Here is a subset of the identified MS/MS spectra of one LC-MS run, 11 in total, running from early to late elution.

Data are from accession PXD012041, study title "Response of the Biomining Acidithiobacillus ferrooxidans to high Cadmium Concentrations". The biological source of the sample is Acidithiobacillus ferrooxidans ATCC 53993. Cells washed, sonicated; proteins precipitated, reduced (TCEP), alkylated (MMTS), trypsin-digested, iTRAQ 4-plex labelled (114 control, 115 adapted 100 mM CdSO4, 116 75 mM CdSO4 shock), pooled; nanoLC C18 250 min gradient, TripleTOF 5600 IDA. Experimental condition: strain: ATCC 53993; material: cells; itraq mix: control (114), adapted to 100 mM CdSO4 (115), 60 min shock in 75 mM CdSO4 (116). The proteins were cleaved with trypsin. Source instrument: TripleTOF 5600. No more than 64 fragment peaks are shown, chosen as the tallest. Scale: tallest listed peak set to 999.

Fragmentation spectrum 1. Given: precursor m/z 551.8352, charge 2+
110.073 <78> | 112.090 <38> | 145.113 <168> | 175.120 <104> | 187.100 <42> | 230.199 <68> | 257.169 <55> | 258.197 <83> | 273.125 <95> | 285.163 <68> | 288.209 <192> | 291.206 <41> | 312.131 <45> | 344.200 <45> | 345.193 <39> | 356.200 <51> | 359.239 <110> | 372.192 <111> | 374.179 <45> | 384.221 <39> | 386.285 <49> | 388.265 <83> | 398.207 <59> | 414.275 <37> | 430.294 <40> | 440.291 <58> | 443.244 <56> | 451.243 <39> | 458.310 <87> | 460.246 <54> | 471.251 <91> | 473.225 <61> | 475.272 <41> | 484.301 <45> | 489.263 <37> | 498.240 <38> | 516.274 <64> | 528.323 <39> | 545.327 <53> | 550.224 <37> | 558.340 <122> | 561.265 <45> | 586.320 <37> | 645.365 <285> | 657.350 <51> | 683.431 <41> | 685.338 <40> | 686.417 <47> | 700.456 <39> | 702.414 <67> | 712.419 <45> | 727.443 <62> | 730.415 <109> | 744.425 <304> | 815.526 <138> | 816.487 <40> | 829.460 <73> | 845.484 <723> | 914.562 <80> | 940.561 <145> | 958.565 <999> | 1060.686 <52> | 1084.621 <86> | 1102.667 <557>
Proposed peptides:
- [iTRAQ4plex]-LTVSGQVVR (99%)
Peak annotations:
- 175.120: y1
- 230.199: a1
- 258.197: b1
- 359.239: b2
- 440.291: b3-H2O
- 458.310: b3
- 558.340: y5
- 645.365: y6
- 712.419: b6-H2O
- 730.415: b6
- 744.425: y7
- 845.484: y8
- 1102.667: precursor

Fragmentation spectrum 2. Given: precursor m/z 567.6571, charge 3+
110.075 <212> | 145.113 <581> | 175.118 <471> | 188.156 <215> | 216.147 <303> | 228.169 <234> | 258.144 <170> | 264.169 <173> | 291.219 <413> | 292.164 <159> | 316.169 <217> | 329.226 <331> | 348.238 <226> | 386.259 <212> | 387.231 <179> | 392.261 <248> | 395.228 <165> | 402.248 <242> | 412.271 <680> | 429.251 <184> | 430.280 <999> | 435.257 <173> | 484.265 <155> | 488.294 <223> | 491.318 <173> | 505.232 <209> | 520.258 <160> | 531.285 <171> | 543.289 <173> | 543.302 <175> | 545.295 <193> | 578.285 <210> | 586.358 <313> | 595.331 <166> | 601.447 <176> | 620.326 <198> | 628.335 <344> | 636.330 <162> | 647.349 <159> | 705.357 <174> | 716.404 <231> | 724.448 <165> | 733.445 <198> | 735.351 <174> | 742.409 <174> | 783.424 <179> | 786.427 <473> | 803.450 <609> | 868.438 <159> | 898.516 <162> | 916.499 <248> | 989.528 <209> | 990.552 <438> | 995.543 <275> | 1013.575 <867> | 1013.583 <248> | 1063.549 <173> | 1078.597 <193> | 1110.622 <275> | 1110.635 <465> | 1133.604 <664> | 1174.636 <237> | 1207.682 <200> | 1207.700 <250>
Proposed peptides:
- [iTRAQ4plex]-ALTPPPLSAM[Oxidation]K[iTRAQ4plex]DR (90%)
Peak annotations:
- 175.118: y1
- 216.147: b1
- 329.226: b2
- 412.271: b3-H2O
- 430.280: b3
- 803.450: y6-CH4SO
- 1013.583: y8-CH4SO
- 1110.635: y9-CH4SO
- 1174.636: y9

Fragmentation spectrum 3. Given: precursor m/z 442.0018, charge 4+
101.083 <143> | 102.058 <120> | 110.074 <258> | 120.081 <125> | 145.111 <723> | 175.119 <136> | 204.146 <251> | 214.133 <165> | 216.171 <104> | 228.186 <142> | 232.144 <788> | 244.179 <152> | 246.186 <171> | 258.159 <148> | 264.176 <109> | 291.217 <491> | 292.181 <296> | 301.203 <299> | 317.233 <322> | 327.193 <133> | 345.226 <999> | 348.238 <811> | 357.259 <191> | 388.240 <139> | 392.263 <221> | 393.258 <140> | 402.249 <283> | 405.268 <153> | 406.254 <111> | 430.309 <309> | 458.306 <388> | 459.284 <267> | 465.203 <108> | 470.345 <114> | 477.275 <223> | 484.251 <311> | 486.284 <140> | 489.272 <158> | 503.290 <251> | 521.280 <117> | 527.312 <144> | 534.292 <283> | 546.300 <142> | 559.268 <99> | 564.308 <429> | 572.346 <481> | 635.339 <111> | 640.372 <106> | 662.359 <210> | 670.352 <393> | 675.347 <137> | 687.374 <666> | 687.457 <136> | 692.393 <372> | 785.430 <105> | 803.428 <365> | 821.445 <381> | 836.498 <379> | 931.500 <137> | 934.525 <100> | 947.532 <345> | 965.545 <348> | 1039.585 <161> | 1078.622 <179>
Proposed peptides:
- [iTRAQ4plex]-SLLNDLEK[iTRAQ4plex]SEGK[iTRAQ4plex] (99%)
Peak annotations:
- 204.146: a1
- 232.144: b1
- 291.217: y1
- 317.233: a2
- 345.226: b2
- 348.238: y2
- 430.309: a3
- 458.306: b3
- 477.275: y3
- 489.272: int(EK[iTRAQ4plex]S)
- 546.300: y4-H2O
- 564.308: y4
- 572.346: b4
- 670.352: b5-NH3
- 687.374: b5
- 836.498: y5
- 947.532: y6-H2O
- 965.545: y6
- 1078.622: y7

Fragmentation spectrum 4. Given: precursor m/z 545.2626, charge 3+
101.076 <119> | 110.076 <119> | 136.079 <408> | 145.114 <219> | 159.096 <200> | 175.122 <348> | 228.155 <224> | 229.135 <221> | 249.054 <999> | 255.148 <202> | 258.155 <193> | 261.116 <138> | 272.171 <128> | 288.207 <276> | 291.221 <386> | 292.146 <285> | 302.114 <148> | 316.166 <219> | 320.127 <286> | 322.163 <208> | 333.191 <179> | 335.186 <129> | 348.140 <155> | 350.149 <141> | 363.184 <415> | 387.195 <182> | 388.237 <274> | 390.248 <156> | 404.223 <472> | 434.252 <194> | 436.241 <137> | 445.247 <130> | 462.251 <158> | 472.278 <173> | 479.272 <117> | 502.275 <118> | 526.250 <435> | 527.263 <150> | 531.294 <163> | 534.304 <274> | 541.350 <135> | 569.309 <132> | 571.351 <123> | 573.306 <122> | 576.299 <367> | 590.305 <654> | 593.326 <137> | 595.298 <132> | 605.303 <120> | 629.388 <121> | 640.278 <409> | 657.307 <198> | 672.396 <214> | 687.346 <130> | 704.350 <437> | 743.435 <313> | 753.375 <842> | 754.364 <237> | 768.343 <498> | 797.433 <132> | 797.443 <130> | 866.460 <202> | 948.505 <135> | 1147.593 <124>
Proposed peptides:
- [iTRAQ4plex]-M[Oxidation]AYNQLYWASAR (99%)
Peak annotations:
- 136.079: Imm-Y
- 175.122: y1
- 229.135: y2-NH3
- 292.146: b1
- 316.166: y3-NH3
- 333.191: y3
- 335.186: a2
- 363.184: b2
- 387.195: y4-NH3
- 404.223: y4
- 462.251: b3-CH4SO
- 526.250: b3
- 590.305: y5
- 640.278: b4
- 704.350: b5-CH4SO
- 753.375: y6
- 768.343: b5
- 866.460: y7

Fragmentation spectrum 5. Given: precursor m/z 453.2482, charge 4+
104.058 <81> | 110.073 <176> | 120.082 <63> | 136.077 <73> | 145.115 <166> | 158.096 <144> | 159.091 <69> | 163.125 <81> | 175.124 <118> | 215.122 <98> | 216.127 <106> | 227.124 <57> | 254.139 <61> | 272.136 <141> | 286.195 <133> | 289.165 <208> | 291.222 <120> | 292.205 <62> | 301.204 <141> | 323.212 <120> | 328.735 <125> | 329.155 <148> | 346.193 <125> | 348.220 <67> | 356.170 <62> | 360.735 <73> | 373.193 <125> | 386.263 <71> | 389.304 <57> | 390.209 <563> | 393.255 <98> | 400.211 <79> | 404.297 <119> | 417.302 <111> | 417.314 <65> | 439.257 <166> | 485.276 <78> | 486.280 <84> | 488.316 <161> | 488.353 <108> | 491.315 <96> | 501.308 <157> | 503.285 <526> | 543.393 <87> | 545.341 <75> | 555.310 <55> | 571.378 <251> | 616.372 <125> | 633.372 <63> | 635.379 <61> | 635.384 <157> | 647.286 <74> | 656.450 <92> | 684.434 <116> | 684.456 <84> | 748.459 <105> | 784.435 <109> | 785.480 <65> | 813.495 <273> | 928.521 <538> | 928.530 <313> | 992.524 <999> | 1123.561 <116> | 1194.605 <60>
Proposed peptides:
- [iTRAQ4plex]-K[iTRAQ4plex]AM[Oxidation]LEDMAILTGGR (99%)
Peak annotations:
- 272.136: y3-NH3
- 289.165: y3
- 389.304: a1
- 390.209: y4
- 417.302: b1
- 439.257: b5(2+)
- 485.276: y5-H2O
- 488.353: b2
- 503.285: y5
- 571.378: b3-CH4SO
- 616.372: y6
- 635.379: b3
- 748.459: b4
- 928.530: b6-CH4SO
- 992.524: b6
- 1123.561: b7
- 1194.605: b8

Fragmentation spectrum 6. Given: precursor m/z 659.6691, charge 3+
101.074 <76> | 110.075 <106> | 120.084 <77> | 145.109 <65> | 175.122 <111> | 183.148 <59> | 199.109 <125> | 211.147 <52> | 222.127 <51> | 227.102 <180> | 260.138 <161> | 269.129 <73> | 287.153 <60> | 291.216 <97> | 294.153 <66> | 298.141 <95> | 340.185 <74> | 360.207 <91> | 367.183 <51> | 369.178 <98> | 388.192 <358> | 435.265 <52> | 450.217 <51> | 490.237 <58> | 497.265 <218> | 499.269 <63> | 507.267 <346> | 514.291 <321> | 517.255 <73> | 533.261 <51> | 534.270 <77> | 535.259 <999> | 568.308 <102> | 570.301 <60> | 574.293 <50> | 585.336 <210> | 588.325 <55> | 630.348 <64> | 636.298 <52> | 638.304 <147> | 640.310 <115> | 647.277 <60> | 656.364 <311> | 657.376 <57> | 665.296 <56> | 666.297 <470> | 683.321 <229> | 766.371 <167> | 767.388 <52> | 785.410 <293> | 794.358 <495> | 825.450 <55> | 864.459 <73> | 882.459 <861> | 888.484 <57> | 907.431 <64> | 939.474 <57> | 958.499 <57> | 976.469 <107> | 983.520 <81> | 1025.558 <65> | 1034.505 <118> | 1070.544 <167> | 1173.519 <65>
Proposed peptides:
- [iTRAQ4plex]-DQFMQISTPEAAPLER (99%)
Peak annotations:
- 145.109: tag ion
- 175.122: y1
- 227.102: int(PE)
- 260.138: b1
- 340.185: int(PLE)
- 360.207: a2
- 388.192: b2
- 497.265: y4-NH3
- 507.267: a3
- 514.291: y4
- 517.255: b3-H2O
- 535.259: b3
- 568.308: y5-NH3
- 585.336: y5
- 638.304: a4
- 656.364: y6
- 666.297: b4
- 767.388: y7-H2O
- 785.410: y7
- 794.358: b5
- 864.459: y8-H2O
- 882.459: y8
- 907.431: b6
- 976.469: b7-H2O
- 983.520: y9
- 1070.544: y10

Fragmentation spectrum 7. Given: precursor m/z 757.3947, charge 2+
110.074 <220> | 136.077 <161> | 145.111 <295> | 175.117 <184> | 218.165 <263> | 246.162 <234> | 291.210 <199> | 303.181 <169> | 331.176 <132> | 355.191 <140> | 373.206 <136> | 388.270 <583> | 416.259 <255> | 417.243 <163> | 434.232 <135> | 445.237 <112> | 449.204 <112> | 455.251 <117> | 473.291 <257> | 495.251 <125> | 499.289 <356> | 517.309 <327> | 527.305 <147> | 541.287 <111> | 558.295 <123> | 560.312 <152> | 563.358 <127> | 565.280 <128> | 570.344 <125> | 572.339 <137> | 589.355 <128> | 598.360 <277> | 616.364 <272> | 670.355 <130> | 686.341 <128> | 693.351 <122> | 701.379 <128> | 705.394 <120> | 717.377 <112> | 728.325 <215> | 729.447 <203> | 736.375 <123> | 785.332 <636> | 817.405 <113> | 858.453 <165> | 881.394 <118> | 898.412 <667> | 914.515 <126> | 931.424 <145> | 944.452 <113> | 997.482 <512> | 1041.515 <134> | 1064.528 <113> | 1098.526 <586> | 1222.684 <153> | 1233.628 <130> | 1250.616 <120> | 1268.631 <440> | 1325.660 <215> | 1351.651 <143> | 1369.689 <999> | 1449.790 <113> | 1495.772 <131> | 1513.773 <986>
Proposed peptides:
- [iTRAQ4plex]-TGLTVLGYGALC[Methylthio]R (99%)
Peak annotations:
- 136.077: Imm-Y
- 175.117: y1
- 218.165: a1
- 303.181: b2
- 388.270: a3
- 416.259: b3
- 499.289: b4-H2O
- 517.309: b4
- 598.360: b5-H2O
- 616.364: b5
- 728.325: y6
- 729.447: b6
- 785.332: y7
- 881.394: y8-NH3
- 898.412: y8
- 997.482: y9
- 1098.526: y10
- 1250.616: y12-H2O
- 1268.631: y12
- 1513.773: precursor

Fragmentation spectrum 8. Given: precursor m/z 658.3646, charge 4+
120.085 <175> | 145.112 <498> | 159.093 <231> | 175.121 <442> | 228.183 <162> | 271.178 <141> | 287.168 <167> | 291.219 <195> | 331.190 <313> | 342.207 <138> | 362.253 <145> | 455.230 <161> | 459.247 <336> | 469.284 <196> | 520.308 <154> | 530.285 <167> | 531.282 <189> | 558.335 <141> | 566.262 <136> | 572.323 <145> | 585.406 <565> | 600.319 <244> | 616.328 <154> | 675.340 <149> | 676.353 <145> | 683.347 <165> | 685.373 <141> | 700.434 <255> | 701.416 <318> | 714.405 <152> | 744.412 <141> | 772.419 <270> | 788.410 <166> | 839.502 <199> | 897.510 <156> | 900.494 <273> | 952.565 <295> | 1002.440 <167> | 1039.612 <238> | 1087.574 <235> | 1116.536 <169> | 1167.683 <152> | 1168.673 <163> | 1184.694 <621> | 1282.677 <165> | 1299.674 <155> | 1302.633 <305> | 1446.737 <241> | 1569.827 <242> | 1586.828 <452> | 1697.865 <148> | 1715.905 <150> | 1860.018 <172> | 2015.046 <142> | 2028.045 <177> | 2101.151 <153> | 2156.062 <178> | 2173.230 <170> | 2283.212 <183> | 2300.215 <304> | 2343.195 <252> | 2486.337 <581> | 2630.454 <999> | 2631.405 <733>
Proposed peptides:
- [iTRAQ4plex]-WQAELK[iTRAQ4plex]GETDQSLRDLLAIR (90%)
Peak annotations:
- 159.093: Imm-W
- 175.121: y1
- 271.178: y2-NH3
- 331.190: b1
- 342.207: y6-NH3(2+)
- 459.247: b2
- 520.308: y9-NH3(2+)
- 530.285: b3
- 585.406: y5
- 700.434: y6
- 744.412: a5
- 772.419: b5
- 839.502: y7-NH3
- 1039.612: y9-NH3
- 1167.683: y10-NH3
- 1184.694: y10
- 1446.737: b10
- 1569.827: y14-NH3
- 1586.828: y14
- 2028.045: b15-H2O
- 2101.151: y17
- 2283.212: y19-NH3
- 2630.454: precursor

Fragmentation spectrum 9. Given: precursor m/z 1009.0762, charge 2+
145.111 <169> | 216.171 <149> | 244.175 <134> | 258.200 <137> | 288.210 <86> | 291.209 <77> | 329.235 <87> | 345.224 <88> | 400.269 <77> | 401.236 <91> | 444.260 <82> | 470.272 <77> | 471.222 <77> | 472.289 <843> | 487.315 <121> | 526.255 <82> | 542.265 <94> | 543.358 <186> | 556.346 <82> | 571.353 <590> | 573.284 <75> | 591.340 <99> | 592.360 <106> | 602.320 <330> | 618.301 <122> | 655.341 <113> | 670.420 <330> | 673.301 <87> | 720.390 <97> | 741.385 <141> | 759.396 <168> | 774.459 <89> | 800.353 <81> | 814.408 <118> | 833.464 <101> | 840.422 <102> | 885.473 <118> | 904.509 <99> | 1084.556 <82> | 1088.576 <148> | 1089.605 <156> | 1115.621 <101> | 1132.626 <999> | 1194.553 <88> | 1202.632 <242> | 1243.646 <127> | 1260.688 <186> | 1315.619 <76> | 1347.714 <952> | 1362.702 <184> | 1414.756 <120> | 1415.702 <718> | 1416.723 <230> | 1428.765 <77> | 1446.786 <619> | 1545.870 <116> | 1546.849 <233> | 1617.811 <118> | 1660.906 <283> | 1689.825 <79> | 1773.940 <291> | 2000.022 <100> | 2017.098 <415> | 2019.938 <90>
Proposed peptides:
- [iTRAQ4plex]-VLDVVSQPTTIEFVGLR (99%)
Peak annotations:
- 244.175: b1
- 345.224: y3
- 472.289: b3
- 543.358: a4
- 571.353: b4
- 670.420: b5
- 720.390: y6
- 1115.621: y10-NH3
- 1132.626: y10
- 1243.646: y11-NH3
- 1260.688: y11
- 1347.714: y12
- 1428.765: y13-H2O
- 1446.786: y13
- 1545.870: y14
- 1660.906: y15
- 1773.940: y16

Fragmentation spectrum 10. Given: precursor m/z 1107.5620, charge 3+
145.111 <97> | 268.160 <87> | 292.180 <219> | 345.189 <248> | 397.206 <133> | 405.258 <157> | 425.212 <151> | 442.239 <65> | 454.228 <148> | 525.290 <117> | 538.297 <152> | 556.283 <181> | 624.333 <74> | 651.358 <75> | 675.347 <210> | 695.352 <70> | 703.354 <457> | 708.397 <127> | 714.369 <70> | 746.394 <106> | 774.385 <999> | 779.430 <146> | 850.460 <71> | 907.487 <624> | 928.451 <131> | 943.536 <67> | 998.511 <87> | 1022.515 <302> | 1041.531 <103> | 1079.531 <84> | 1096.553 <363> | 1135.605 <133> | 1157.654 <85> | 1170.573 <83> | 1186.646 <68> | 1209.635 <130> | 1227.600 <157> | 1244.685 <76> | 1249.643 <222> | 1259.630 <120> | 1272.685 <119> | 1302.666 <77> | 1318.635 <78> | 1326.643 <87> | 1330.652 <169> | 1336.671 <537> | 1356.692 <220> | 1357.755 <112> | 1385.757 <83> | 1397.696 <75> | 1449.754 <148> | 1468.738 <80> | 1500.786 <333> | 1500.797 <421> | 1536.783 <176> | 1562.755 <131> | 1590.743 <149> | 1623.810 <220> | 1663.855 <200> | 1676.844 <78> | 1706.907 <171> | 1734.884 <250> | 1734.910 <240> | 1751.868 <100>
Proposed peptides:
- [iTRAQ4plex]-AEPNFAPGLEGVAATQSSISNIDGAAGLLSYR (99%)
Peak annotations:
- 268.160: int(PGL)
- 345.189: b2
- 397.206: int(PGLE)
- 425.212: y3
- 442.239: b3
- 454.228: int(PGLEG)
- 538.297: y4
- 556.283: b4
- 675.347: a5
- 703.354: b5
- 708.397: y6
- 774.385: b6
- 779.430: y7
- 850.460: y8
- 907.487: y9
- 928.451: b8
- 1022.515: y10
- 1041.531: b9
- 1135.605: y11
- 1170.573: b10
- 1227.600: b11
- 1249.643: y12
- 1318.635: y13-H2O
- 1326.643: b12
- 1336.671: y13
- 1397.696: b13
- 1449.754: y14
- 1468.738: b14
- 1536.783: y15
- 1623.810: y16
- 1734.884: y17-NH3
- 1751.868: y17

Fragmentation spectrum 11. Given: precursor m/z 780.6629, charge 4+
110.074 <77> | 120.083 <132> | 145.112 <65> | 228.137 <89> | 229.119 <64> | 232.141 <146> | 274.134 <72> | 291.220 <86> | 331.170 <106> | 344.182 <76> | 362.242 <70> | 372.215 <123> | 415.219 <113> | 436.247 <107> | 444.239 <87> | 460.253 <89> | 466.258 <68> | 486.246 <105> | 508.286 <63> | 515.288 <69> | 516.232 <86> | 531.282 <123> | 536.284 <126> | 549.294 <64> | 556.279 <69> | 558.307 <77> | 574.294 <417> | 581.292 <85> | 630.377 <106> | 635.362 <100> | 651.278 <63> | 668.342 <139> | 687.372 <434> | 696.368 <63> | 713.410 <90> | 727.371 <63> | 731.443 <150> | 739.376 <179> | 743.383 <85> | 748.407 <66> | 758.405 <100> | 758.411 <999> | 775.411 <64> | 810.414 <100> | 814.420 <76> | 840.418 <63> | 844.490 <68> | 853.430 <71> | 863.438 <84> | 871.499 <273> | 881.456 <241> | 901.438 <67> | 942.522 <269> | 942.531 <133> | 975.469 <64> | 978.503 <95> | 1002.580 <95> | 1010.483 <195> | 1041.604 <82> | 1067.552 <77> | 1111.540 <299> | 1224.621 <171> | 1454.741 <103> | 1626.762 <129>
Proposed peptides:
- [iTRAQ4plex]-VQSDLAIAVLNILGDTELTEAAAHALNGR (90%)
Peak annotations:
- 110.074: Imm-H
- 232.141: y2
- 344.182: int(TEL)
- 415.219: int(LTEA)
- 556.279: b4-H2O
- 574.294: b4
- 668.342: y13-NH3(2+)
- 687.372: b5
- 727.371: y14(2+)
- 758.411: b6
- 863.438: y9-NH3
- 871.499: b7
- 942.531: b8
- 1041.604: b9